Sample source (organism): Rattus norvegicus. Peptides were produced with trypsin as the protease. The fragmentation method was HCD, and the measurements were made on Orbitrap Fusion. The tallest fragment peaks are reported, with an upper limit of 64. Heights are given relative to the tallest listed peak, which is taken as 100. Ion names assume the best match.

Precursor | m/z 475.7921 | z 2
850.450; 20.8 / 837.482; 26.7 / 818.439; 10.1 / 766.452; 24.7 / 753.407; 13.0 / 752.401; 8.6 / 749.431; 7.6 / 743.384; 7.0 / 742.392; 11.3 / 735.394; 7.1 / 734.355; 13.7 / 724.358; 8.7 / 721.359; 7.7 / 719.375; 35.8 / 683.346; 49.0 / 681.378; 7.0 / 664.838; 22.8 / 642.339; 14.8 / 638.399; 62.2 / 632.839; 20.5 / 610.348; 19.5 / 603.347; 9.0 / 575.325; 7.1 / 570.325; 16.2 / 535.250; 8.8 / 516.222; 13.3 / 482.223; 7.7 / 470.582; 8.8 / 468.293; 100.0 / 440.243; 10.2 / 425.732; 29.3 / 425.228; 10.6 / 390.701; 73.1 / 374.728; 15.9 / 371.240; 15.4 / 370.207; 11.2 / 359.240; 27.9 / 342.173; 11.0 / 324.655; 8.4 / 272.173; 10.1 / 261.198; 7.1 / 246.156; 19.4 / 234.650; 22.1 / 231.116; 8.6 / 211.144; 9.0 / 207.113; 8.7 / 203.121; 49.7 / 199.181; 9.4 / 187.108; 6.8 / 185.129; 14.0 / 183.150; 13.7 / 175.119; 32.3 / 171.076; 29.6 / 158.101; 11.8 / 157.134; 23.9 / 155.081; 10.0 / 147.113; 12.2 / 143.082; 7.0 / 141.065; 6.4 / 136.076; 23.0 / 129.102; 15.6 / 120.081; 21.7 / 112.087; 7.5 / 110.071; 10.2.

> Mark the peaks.
175.119: y1 +R, 371.240: y3 +PV, 468.293: y4 +P, 234.650: y4++, 638.399: y6 +GL, 766.452: y7 +Q, 185.129: b2 +IA, 370.207: b4 +QG, 749.431: y7-NH3, 157.134: a2, 112.087: imm. R-NH3

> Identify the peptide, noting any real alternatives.
IAQGLPPVR
ID confidence: 0.99

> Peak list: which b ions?
b2 and b4.